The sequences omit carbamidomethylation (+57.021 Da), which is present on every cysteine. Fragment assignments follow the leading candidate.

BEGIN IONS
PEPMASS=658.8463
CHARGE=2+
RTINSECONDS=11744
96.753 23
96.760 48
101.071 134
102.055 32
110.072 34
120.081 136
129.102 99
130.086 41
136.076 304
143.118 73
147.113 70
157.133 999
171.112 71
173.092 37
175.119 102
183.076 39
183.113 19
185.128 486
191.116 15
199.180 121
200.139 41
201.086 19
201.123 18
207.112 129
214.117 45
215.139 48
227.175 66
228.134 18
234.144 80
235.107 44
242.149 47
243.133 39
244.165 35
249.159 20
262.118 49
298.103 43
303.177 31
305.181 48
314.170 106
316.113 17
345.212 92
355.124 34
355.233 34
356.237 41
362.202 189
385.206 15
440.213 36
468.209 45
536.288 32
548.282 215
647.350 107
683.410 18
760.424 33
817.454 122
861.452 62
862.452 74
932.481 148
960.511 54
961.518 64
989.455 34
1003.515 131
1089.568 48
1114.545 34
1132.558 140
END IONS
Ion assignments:
102.055 → imm(E)
129.102 → y1-H2O
130.086 → y1-NH3
143.118 → GL-CO internal
147.113 → y1
157.133 → a2
171.112 → GL internal
173.092 → EA-CO internal
183.076 → EA-H2O internal
185.128 → b2
201.086 → EA internal
215.139 → IE-CO internal
234.144 → y2
243.133 → IE internal
298.103 → EAD-H2O internal
305.181 → y3
314.170 → b3
316.113 → EAD internal
362.202 → y4
385.206 → b4
548.282 → y5
647.350 → y6
817.454 → y8
932.481 → y9
1003.515 → y10
1114.545 → y11-H2O
1132.558 → y11
Interpretation: AIEADGLVWGASK [secure, 99%]
Modifications: none | Formula: C59H93N15O19 | Calculated monoisotopic mass: 1315.6772 Da | Matched intensity: 61% | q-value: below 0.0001 | Measured neutral mass: 1315.678 Da | Stretches of unproven order: A1-I2, G6-L7

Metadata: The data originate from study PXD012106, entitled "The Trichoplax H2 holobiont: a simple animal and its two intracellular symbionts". organism=Trichoplax sp. H2. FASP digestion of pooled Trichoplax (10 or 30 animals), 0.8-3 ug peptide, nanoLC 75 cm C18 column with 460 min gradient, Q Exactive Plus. Sample conditions: material: whole animals. The enzyme used for digestion was trypsin. Precursors were fragmented using HCD.